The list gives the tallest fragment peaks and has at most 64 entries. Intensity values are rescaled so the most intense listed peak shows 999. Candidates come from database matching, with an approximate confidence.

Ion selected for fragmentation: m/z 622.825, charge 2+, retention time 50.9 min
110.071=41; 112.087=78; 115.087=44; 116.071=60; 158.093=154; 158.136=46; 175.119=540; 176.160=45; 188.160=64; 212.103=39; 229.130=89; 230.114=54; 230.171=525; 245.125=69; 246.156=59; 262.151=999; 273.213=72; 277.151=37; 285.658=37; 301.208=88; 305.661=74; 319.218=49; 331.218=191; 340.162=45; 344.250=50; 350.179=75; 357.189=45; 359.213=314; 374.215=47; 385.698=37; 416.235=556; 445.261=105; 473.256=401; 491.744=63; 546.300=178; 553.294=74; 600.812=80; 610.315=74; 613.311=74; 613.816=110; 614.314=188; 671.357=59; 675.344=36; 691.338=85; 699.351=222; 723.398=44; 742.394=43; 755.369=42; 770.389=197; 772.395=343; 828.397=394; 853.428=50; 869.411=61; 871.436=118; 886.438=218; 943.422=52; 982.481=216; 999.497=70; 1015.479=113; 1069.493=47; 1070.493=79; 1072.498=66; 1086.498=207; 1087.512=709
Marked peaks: Imm-R-NH3 (112.087), y1-NH3 (158.093), y1 (175.119), internal-NP (212.103), y2-NH3 (229.130), internal-TQ (230.114), whole tag (230.171), y2 (246.156), a1 (331.218), y3-NH3 (357.189), b1 (359.213), y3 (374.215), a2 (445.261), b2 (473.256), y5 (546.300), p-H2O++ (613.816), p-NH3++ (614.314), a4 (671.357), y6 (675.344), b4 (699.351), a5 (742.394), y7-NH3 (755.369), b5 (770.389), y7 (772.395), b6-H2O (853.428), y8-NH3 (869.411), b6 (871.436), y8 (886.438), b7 (999.497)
Proposed peptides:
1) [+229.1629]-ENPEATQAR: very high
Modifications: a TMT 6/10/11-plex tag on the N-terminus; Intensity explained: 48%

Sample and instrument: Species of origin: Synechococcus elongatus PCC 7942 = FACHB-805. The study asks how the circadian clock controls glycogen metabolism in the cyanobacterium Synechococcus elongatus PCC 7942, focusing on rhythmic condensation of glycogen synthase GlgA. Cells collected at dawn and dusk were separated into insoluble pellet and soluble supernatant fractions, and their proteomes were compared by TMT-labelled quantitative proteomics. Sample details: strain: PCC 7942; time: dawn; extract: insoluble pellet fraction. Enzyme: trypsin. For these measurements the instrument was Orbitrap Fusion Lumos and fragmentation was done by HCD.